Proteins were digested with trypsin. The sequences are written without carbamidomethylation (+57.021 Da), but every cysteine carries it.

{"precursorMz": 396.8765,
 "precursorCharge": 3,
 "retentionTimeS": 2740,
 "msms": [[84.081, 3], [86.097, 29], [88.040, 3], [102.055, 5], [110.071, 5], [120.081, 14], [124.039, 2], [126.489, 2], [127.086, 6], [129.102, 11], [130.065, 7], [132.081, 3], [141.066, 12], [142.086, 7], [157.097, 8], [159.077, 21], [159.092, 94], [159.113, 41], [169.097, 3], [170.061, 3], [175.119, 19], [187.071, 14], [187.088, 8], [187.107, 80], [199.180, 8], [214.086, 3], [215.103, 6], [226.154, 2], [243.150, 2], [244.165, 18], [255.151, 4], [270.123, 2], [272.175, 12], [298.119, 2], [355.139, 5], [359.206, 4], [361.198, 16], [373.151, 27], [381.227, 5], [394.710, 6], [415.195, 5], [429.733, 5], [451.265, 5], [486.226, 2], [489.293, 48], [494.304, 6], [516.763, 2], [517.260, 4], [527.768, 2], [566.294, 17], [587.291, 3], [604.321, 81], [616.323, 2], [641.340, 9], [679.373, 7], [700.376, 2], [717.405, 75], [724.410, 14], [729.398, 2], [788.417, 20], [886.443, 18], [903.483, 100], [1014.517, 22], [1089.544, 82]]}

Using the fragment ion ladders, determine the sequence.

Precursor at m/z 396.8765 and 3+, hence neutral mass 1187.608 Da.

The y series is read from the C-terminus and starts from water plus a proton (19.018):
y1 175.119: +156.101 = R
y2 361.198: +186.079 = W
y3 489.293: +128.095 = K
y4 604.321: +115.028 = D
y5 717.405: +113.084 = L/I
y6 903.483: +186.078 = W
y? 1089.544: +186.061 = possibly W, or A + D, or E + G
Whole peptide (MH+) minus the last y ion: 99.07 = V

So far the sequence reads V{186.061}WLDKWR, with masses in place of the unread parts. Each L may be isoleucine.

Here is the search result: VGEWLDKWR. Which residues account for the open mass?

GE weighs 186.064, for the gap of 186.061.
Total: 1187.609 Da calculated, 1187.608 Da from the precursor.

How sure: 0.99
Peak identities:
Imm-K-NH3	84.08
Imm-L/I	86.10
Imm-D	88.04
Imm-E	102.06
a2	129.10
b2	157.10
internal GE-CO	159.08
Imm-W	159.09
y1	175.12
internal GE	187.07
internal GEW-H2O	355.14
y5^2	359.21
y2	361.20
internal GEW	373.15
internal WLD	415.20
y3	489.29
y7^2	516.76
y4-NH3	587.29
y4	604.32
y5-NH3	700.38
y5	717.41
y6	903.48
y8	1089.54